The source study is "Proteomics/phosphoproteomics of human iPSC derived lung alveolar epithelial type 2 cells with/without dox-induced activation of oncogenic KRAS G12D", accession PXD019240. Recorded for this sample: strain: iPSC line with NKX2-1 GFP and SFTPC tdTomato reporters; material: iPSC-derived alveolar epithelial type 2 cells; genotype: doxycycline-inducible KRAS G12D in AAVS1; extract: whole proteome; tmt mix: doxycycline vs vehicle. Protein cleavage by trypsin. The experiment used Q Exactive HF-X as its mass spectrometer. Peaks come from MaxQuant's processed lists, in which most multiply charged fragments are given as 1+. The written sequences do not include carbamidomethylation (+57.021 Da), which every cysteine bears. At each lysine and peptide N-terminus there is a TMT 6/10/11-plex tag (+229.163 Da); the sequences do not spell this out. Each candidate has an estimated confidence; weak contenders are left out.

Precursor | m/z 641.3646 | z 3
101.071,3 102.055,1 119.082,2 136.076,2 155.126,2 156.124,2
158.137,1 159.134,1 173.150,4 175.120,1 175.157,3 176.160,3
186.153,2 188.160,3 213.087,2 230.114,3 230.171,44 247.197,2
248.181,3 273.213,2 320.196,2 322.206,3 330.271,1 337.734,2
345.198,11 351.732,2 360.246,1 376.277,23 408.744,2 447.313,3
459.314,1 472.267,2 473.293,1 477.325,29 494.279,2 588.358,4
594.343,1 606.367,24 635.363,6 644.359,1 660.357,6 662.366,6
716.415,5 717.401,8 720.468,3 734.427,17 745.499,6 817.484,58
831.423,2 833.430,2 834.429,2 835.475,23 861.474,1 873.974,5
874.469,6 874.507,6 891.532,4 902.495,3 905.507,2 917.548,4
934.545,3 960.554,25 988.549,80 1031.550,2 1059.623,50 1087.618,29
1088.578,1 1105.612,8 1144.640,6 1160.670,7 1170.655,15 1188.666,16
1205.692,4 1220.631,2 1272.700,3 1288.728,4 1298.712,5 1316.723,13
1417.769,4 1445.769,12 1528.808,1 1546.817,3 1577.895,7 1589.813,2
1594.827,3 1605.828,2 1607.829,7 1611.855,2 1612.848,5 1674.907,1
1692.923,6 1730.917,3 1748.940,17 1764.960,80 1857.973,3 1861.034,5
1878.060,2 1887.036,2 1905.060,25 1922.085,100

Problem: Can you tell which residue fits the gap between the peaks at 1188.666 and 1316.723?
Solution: The peaks are 128.057 apart, matching glutamine (Q) with residue mass 128.059.

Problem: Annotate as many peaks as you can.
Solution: 376.277 = y1+ +K, 477.325 = y2+ +T, 606.367 = y3+ +E, 734.427 = y4+ +Q, 835.475 = y5+ +T, 934.545 = y6+ +V, 1105.612 = y8+ +GN, 1220.631 = y9+ +D, 1577.895 = y10+ +K, 345.198 = b1+ +D, 351.732 = b2++ +K, 817.484 = b3+ +D, 874.507 = b4+ +G, 988.549 = b5+ +N, 1087.618 = b6+ +V, 1188.666 = b7+ +T, 1316.723 = b8+ +Q, 1445.769 = b9+ +E, 1546.817 = b10+ +T, 459.314 = y2-H2O+, 588.358 = y3-H2O+, 716.415 = y4-H2O+, 717.401 = y4-NH3+, 1088.578 = y8-NH3+, 1170.655 = b7-H2O+, 1298.712 = b8-H2O+, 1528.808 = b10-H2O+, 960.554 = a5+, 1059.623 = a6+, 1160.670 = a7+, 1288.728 = a8+, 1417.769 = a9+, 635.363 = p-H2O+++, 1922.085 = p+, 230.114 = int(TQ), 473.293 = int(KD), 644.359 = int(KDGN), 101.071 = imm Q, 102.055 = imm E, 230.171 = tag ion

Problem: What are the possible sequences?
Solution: DKDGNVTQETK, secure